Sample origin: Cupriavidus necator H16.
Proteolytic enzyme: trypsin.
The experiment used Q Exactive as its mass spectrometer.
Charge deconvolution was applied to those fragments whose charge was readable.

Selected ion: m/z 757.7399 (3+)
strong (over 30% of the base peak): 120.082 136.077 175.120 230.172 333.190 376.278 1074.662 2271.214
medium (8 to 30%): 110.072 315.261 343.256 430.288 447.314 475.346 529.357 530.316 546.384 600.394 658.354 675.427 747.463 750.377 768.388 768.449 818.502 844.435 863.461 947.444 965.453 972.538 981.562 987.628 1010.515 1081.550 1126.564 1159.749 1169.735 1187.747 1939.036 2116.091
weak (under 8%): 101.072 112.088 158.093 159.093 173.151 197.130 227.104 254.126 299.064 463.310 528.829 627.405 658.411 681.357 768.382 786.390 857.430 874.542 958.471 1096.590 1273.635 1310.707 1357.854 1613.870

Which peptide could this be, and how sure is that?
[TMT6plex]-LSVAFAYFGASNRPLDGTR
Certainty: 0.99

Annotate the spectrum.
112.088 is imm R-NH3 | 120.082 is imm F | 136.077 is imm Y | 158.093 is y1-NH3 | 175.120 is y1 | 230.172 is whole tag | 315.261 is a1 | 333.190 is y3 | 343.256 is b1 | 430.288 is b2 | 529.357 is b3 | 600.394 is b4 | 658.354 is y6 | 747.463 is b5 | 818.502 is b6 | 981.562 is b7 | 1126.564 is y11-NH3 | 1273.635 is y12-NH3 | 1613.870 is b13 | 1939.036 is b16 | 2271.214 is prec